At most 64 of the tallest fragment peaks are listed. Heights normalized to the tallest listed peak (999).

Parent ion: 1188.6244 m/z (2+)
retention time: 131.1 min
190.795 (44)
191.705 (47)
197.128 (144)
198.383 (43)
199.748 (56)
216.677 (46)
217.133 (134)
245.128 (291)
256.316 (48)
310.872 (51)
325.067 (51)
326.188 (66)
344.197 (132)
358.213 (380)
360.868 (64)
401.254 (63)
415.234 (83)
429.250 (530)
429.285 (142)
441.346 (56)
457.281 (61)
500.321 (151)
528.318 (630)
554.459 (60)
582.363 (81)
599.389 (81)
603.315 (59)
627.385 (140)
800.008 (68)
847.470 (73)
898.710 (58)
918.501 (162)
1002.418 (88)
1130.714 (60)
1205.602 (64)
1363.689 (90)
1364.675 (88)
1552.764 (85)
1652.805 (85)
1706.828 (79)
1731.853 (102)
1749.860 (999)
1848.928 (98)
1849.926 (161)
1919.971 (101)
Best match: VPFIAVPTTSGTGTEATSNAVISR
Posterior probability: 90%
Modifications: none; Molecular formula: C103H170N28O36; Monoisotopic mass: 2375.2333 Da; Explained intensity: 77%; Cleavages seen: 10 of 23; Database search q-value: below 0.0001; Protein match: Alcohol dehydrogenase, iron-containing (CT0951, Q8KDU3); Measured neutral mass: 2375.234 Da; Stretches of unproven order: V1-P2, T8-S10, G11-T12, G13-E15, T17-R24
Peak labels:
190.795 (44) = unknown
191.705 (47) = unknown
197.128 (144) = b2
198.383 (43) = unknown
199.748 (56) = unknown
216.677 (46) = unknown
217.133 (134) = unknown
245.128 (291) = y2-NH3
256.316 (48) = unknown
310.872 (51) = unknown
325.067 (51) = unknown
326.188 (66) = b3-H2O
344.197 (132) = b3
358.213 (380) = y3-NH3
360.868 (64) = unknown
401.254 (63) = unknown
415.234 (83) = unknown
429.250 (530) = int(PFIA)
429.285 (142) = a4
441.346 (56) = unknown
457.281 (61) = b4
500.321 (151) = a5
528.318 (630) = b5
554.459 (60) = unknown
582.363 (81) = unknown
599.389 (81) = a6
603.315 (59) = y12 2+
627.385 (140) = b6
800.008 (68) = unknown
847.470 (73) = y8
898.710 (58) = unknown
918.501 (162) = y9
1002.418 (88) = unknown
1130.714 (60) = unknown
1205.602 (64) = y12
1363.689 (90) = y14
1364.675 (88) = unknown
1552.764 (85) = unknown
1652.805 (85) = y17
1706.828 (79) = unknown
1731.853 (102) = y18-H2O
1749.860 (999) = y18
1848.928 (98) = y19
1849.926 (161) = y19 isotope
1919.971 (101) = y20

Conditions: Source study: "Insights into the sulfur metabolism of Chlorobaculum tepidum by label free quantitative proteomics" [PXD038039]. Species sampled: Chlorobaculum tepidum TLS. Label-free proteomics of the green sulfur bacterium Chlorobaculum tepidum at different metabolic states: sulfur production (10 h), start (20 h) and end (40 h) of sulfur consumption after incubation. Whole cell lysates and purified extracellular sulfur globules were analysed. Sample details: material: whole cell lysate; time: 20 hours post incubation. Protein digestion was performed with trypsin. Ions fragmented via HCD.